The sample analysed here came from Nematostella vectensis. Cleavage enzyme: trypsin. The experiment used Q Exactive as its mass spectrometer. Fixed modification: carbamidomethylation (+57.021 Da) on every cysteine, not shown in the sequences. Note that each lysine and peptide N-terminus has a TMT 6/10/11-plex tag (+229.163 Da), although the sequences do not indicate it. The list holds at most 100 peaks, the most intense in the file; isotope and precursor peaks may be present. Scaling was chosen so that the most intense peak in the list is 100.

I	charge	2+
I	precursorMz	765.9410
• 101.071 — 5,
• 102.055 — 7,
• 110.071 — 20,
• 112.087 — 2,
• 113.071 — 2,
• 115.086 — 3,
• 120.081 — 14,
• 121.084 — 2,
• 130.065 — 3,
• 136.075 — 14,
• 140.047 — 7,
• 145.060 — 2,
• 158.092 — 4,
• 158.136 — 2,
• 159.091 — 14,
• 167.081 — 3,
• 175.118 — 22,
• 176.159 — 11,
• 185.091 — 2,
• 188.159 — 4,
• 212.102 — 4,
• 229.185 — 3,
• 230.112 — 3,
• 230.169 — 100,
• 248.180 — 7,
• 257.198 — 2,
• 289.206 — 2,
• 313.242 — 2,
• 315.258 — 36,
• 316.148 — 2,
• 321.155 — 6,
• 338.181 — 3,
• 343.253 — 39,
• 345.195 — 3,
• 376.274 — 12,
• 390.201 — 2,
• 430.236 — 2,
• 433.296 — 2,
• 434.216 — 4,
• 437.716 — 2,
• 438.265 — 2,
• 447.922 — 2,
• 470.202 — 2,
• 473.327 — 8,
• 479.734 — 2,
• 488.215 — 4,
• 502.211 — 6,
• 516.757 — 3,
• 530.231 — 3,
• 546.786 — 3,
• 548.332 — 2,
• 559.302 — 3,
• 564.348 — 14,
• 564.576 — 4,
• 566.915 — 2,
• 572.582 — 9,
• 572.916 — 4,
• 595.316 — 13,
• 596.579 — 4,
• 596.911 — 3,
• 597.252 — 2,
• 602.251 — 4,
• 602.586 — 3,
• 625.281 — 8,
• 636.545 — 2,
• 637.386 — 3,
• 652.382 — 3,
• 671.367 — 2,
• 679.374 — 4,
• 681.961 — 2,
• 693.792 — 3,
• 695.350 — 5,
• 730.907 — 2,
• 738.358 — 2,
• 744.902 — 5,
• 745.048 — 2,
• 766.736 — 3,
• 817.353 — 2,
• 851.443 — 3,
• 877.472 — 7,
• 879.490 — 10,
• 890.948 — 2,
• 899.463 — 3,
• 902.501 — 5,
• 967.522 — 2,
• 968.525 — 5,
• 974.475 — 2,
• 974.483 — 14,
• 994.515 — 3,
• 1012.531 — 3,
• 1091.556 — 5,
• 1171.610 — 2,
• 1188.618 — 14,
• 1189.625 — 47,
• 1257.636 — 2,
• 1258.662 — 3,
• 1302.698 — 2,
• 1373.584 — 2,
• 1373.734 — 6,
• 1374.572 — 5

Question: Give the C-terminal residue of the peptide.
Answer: R (arginine).

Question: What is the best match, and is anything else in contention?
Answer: IPPDSIDIIYR
Certainty: 99%

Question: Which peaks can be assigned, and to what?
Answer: Imm-R-NH3 = 112.087; Imm-Y = 136.075; y1-NH3 = 158.092; y1 = 175.118; cleaved tag = 230.169; a1 = 315.258; internal-DSI = 316.148; y2-NH3 = 321.155; y2 = 338.181; b1 = 343.253; y4 = 564.348; internal-PPDSID = 625.281; b4 = 652.382; y5 = 679.374; y7 = 879.490; b7 = 967.522; y8 = 994.515; y10 = 1188.618

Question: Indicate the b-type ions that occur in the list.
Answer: b1, b4 and b7.

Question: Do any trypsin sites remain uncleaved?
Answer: No site was missed.

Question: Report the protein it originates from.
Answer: Nuclear pore complex protein (NEMVEDRAFT_v1g160160, A7RLJ0), residues 476 to 486.

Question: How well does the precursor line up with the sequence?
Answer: The expected m/z is 765.9401, making the error +1.2 ppm.